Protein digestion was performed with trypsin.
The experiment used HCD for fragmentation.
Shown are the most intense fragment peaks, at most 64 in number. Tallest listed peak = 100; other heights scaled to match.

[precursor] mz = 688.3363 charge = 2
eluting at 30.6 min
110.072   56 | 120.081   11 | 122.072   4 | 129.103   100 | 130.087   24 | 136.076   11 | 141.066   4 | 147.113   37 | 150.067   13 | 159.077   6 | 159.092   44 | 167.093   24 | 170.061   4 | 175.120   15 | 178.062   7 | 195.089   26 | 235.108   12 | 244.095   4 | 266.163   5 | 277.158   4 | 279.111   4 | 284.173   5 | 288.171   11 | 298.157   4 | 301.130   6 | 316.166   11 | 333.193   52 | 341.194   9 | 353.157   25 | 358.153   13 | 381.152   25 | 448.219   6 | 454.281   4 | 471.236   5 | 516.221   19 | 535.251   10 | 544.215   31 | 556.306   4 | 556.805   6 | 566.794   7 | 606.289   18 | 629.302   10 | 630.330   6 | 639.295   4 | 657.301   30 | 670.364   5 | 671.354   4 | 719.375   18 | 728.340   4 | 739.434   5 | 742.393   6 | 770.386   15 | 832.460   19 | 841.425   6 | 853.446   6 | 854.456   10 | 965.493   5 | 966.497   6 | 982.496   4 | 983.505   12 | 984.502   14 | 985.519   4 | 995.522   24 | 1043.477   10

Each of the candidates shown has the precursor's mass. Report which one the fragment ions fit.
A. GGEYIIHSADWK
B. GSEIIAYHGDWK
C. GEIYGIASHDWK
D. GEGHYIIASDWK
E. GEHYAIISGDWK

D, sequence GEGHYIIASDWK. Totals of matched b and y ions: 8 for A, 4 for B, 4 for C, 16 for D and 4 for E.

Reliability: 0.99
Matched peaks:
* 110.072 = imm(H)
* 129.103 = y1-H2O
* 130.087 = y1-NH3
* 136.076 = imm(Y)
* 147.113 = y1
* 159.077 = a2
* 159.092 = imm(W)
* 167.093 = internal GH-CO
* 195.089 = internal GH
* 244.095 = b3
* 277.158 = internal YI
* 301.130 = internal HY
* 316.166 = y2-NH3
* 333.193 = y2
* 353.157 = a4
* 358.153 = internal GHY
* 381.152 = b4
* 448.219 = y3
* 471.236 = internal GHYI
* 516.221 = a5
* 535.251 = y4
* 544.215 = b5
* 566.794 = y9²⁺
* 606.289 = y5
* 629.302 = a6
* 639.295 = b6-H2O
* 657.301 = b6
* 719.375 = y6
* 742.393 = a7
* 770.386 = b7
* 832.460 = y7
* 841.425 = b8
* 995.522 = y8
* 1043.477 = b10